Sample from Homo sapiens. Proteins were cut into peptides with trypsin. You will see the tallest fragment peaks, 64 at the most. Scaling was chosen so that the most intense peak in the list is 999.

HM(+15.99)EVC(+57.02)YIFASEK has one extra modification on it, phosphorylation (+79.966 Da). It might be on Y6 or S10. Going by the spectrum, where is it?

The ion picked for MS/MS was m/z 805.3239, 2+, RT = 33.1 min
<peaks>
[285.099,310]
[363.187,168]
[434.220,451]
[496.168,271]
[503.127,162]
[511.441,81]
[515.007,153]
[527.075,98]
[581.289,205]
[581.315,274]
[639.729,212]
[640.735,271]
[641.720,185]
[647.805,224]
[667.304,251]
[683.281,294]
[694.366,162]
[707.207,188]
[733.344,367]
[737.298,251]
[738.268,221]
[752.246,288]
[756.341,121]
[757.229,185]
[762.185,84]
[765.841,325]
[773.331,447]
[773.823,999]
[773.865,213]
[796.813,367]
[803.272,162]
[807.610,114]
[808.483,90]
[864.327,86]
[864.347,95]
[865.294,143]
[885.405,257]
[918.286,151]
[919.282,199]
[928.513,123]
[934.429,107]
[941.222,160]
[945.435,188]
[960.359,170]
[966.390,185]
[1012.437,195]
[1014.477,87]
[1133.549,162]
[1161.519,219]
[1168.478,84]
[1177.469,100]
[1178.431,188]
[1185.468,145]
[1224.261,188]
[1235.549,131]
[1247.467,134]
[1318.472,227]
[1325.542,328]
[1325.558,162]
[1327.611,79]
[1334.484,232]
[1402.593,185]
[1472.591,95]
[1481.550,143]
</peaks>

The modification sits at Y6, so the peptide is HM(+15.99)EVC(+57.02)Y(+79.97)IFASEK. Looking at y3+ at 363.187, y4+ at 434.220 and y5+ at 581.289, the match is with Y6, not with S10.

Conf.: very strong
Labelled peaks: 285.099 = b2+ | 363.187 = y3+ | 434.220 = y4+ | 581.289 = y5+ | 694.366 = y6+ | 756.341 = parent-H3PO4++ | 796.813 = parent-NH3++ | 1247.467 = b9+ | 1325.542 = y10+ | 1334.484 = b10+ | 1472.591 = y11+